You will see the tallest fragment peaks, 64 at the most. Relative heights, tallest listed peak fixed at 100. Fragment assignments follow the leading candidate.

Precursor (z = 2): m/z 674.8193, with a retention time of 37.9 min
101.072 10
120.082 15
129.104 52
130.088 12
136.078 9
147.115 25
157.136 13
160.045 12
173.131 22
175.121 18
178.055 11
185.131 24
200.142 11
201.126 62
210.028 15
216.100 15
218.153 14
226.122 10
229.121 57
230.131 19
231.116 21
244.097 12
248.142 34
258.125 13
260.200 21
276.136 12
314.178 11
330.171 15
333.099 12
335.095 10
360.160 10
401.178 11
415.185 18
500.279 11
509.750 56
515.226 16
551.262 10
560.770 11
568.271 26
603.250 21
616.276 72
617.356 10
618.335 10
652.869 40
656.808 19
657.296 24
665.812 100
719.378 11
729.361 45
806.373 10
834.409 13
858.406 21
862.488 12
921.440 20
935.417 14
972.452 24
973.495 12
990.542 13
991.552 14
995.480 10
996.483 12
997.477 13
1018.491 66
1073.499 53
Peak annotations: y1 +R (175.121); y4 +NEN[-17.0265] (515.226); y5 +T (616.276); y6 +I (729.361); y7 +E (858.406); y8 +N (972.452); y9 +T (1073.499); b2 +QF (276.136); b7 (834.409); b2-H2O (258.125); b3-NH3 (360.160); b5-NH3 (603.250); a1 (101.072); a2 (248.142); p-H2O^2 (665.812); imm(F) (120.082)
Match: QFTNEITNEN[-17.0265]R
Posterior probability: 0.50
Could also be: QFTNEITN[-17.0265]ENR (prob. 0.25)

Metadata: The enzyme used for digestion was trypsin. The mass spectrometer used was Q Exactive HF-X, with HCD as the fragmentation method.